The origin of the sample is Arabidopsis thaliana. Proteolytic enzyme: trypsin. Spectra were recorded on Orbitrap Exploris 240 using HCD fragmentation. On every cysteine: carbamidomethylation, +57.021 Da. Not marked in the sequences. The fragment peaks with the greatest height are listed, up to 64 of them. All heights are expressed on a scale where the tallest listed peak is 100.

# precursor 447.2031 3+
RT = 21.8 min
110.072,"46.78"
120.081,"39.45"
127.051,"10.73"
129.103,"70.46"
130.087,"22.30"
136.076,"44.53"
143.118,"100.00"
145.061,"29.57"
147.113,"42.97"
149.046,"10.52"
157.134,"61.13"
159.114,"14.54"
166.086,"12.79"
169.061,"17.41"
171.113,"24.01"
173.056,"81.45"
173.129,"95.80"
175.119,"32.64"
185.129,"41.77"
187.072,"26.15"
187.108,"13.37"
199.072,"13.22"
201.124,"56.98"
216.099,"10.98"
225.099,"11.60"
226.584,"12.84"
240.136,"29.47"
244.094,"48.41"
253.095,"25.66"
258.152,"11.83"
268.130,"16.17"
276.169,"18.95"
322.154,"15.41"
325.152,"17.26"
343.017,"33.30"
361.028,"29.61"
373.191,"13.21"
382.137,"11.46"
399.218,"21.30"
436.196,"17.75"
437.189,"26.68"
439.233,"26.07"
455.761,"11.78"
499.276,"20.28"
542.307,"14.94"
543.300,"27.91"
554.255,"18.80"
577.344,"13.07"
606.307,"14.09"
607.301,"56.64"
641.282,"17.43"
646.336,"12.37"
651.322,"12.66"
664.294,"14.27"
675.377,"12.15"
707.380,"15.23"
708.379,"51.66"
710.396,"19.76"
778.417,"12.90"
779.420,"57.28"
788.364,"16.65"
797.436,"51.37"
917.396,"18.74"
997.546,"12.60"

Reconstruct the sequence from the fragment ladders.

The uncharged mass of the precursor at m/z 447.2031 (3+) is 1338.587 Da.

The y series goes from the C-terminus, and its starting value is water plus a proton (19.018):
y1 175.119: +156.101 = R
y2 276.169: +101.050 = T
y3 439.233: +163.064 = Y
y4 554.255: +115.022 = D
y5 641.282: +87.027 = S
y6 788.364: +147.082 = F
y7 917.396: +129.032 = E
Interval from the last y ion to the full peptide (MH+): 422.20 = residues not identified by this step

Combined: {422.20}EFSDYTR. These steps give only the mass of each gap.

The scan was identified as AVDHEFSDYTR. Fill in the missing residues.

- AVDH: calculated 422.191, observed 422.20
Whole peptide: calculated 1338.584 Da, measured 1338.587.

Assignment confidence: very strong, 99%
Fragment assignments: 110.072: imm H, 120.081: imm F, 136.076: imm Y, 143.118: a2, 171.113: b2, 175.119: y1, 258.152: y2-H2O, 268.130: b3-H2O, 276.169: y2, 382.137: int. DHE, 439.233: y3, 554.255: y4, 641.282: y5, 788.364: y6, 917.396: y7